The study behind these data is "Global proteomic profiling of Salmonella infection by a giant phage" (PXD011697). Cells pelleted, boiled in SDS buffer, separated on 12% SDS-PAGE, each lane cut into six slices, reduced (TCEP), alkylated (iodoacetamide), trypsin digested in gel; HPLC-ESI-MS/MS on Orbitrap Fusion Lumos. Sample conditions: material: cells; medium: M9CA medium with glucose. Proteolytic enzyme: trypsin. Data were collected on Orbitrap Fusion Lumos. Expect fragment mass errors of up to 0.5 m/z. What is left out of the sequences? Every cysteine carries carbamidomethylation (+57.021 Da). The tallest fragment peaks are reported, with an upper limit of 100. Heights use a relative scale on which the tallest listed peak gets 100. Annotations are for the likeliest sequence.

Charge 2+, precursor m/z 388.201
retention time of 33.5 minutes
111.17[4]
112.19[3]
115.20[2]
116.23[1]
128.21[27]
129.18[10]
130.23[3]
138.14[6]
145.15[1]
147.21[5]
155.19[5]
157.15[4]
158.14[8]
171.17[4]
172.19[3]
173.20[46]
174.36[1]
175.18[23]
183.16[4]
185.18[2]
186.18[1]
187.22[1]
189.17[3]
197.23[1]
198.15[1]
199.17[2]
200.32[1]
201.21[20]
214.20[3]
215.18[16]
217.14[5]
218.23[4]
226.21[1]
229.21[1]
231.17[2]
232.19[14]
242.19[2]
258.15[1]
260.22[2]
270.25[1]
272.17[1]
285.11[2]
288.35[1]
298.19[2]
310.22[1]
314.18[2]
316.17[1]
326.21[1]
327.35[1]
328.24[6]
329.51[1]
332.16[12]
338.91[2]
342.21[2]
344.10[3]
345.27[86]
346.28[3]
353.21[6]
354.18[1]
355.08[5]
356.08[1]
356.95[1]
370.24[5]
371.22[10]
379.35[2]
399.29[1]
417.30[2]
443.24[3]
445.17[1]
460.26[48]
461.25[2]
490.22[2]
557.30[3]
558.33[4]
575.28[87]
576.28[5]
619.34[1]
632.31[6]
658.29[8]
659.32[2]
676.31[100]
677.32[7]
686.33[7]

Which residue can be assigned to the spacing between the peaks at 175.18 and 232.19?
The two peaks differ by 57.01; this matches glycine (G), residue mass 57.02.

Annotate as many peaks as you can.
y1+ = 175.18; y2+ = 232.19; y3+ = 345.27; y4+ = 460.26; y5+ = 575.28; y6+ = 676.31; b2+ = 201.21; y1-H2O+ = 157.15; y1-NH3+ = 158.14; y2-H2O+ = 214.20; y2-NH3+ = 215.18; y3-NH3+ = 328.24; y4-NH3+ = 443.24; y5-H2O+ = 557.30; y5-NH3+ = 558.33; y6-H2O+ = 658.29; b2-H2O+ = 183.16; a2+ = 173.20; y4+ M+1 = 461.25; y5+ M+1 = 576.28; y6+ M+1 = 677.32

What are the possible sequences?
VTDDIGR
Posterior probability: 99%

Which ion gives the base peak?
The signal at m/z 676.31 corresponds to y6+, namely the last 6 residues (TDDIGR), charge 1+.

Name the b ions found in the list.
b2.

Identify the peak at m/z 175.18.
The peak at m/z 175.18 comes from y1+, that is, the last residue (R), charge 1+.